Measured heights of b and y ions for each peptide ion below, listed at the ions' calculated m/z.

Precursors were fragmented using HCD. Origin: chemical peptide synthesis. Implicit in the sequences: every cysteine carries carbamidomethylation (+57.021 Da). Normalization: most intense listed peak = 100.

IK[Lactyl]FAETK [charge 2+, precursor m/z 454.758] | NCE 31
147.113	31	y1
248.160	54	y2
314.207	42	b2
377.203	13	y3
398.216	13	y6(2+)
448.240	21	y4
461.276	11	b3
532.313	10	b4
595.309	100	y5
661.356	2	b5
795.425	68	y6

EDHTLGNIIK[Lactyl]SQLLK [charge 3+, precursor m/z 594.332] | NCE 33
147.113	17	y1
187.144	2	y3(2+)
260.197	13	y2
327.148	2	b6(2+)
373.281	9	y3
382.136	6	b3
384.170	3	b7(2+)
394.747	5	y6(2+)
440.712	3	b8(2+)
451.289	6	y7(2+)
483.183	12	b4
501.340	6	y4
588.372	41	y5
596.267	9	b5
653.289	8	b6
767.332	66	b7
788.488	100	y6
880.416	43	b8
901.572	33	y7
993.500	8	b9

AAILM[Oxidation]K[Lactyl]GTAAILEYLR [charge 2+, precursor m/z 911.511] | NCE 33
143.081	5	b2
175.119	19	y1
256.166	40	b3
288.203	6	y2
369.250	12	b4
451.266	17	y3
516.285	6	b5
580.309	12	y4
693.393	23	y5
716.401	3	b6
727.390	2	y12(2+)
783.932	2	y13(2+)
806.477	13	y6
874.470	2	b8
877.514	26	y7
948.551	28	y8
1016.544	2	b10
1049.599	22	y9
1106.620	100	y10
1306.737	64	y11
1371.755	2	b13
1453.772	18	y12
1566.856	3	y13

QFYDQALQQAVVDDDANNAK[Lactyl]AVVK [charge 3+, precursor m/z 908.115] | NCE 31
147.113	100	y1
173.128	38	y3(2+)
246.181	46	y2
276.134	18	b2
345.250	4	y3
401.245	5	y7(2+)
416.287	48	y4
439.198	4	b3
458.267	16	y8(2+)
554.225	35	b4
616.403	11	y5
666.326	4	y12(2+)
682.283	6	b5
687.440	18	y6
753.320	28	b6
801.483	5	y7
866.404	10	b7
915.526	18	y8
985.513	5	y18(2+)
986.563	12	y9
994.463	19	b8
1101.590	29	y10
1189.548	20	b21(2+)
1193.559	3	b10
1216.617	16	y11
1297.640	4	y23(2+)
1331.644	89	y12
1430.712	34	y13
1529.781	8	y14
1600.818	7	y15

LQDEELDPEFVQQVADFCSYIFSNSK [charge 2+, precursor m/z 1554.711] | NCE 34
234.145	33	y2
242.150	61	b2
348.188	31	y3
357.177	32	b3
435.220	58	y4
582.288	100	y5
615.262	29	b5
695.372	45	y6
945.468	26	y8
1367.594	30	y11
1438.631	51	y12

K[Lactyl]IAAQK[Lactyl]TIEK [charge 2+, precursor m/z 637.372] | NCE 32
147.113	11	y1
276.155	6	y2
314.207	33	b2
385.245	20	b3
389.239	4	y3
392.732	1	b6(2+)
409.735	1	y6(2+)
443.256	1	b7(2+)
445.253	1	y7(2+)
480.772	1	y8(2+)
490.287	11	y4
537.314	1	y9(2+)
584.340	4	b5
690.403	14	y5
784.456	1	b6
818.462	11	y6
885.504	1	b7
889.499	27	y7
960.536	100	y8
998.588	1	b8
1073.620	10	y9
1127.631	1	b9